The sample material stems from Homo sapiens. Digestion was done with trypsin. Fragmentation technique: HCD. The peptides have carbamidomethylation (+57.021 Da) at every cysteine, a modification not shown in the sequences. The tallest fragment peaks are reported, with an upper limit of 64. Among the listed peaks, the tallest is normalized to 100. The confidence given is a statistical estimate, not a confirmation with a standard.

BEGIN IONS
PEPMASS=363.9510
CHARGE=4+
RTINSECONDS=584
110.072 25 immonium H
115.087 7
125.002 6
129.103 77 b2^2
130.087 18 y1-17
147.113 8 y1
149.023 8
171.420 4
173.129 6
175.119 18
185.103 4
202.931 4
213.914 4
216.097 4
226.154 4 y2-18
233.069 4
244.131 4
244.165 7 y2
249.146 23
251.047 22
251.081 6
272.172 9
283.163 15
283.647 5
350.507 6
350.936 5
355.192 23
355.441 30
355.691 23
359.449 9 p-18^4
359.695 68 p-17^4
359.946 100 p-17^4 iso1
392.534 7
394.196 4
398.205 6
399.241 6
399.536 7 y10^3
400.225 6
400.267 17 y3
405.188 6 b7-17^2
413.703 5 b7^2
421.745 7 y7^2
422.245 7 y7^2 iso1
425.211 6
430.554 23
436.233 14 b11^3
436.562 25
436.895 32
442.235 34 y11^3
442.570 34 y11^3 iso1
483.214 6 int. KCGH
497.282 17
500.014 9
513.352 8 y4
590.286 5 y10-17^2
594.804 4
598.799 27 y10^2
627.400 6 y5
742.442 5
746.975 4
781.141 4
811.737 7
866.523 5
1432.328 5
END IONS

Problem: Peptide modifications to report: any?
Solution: No modification to report.

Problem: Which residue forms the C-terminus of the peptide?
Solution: Lysine (K)

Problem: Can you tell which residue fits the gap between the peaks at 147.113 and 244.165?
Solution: Observed difference: 97.052. Matching residue: proline (P). Residue mass: 97.053.

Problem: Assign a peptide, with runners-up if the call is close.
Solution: KKCGHTNNLRPK
Match confidence: 99%

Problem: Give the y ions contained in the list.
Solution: y1, y2, y3, y4, y5, y7, y10 and y11.

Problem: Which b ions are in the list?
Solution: b2, b7 and b11.

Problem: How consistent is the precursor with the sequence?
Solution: m/z (calc) = 363.9518; error = -2.1 ppm.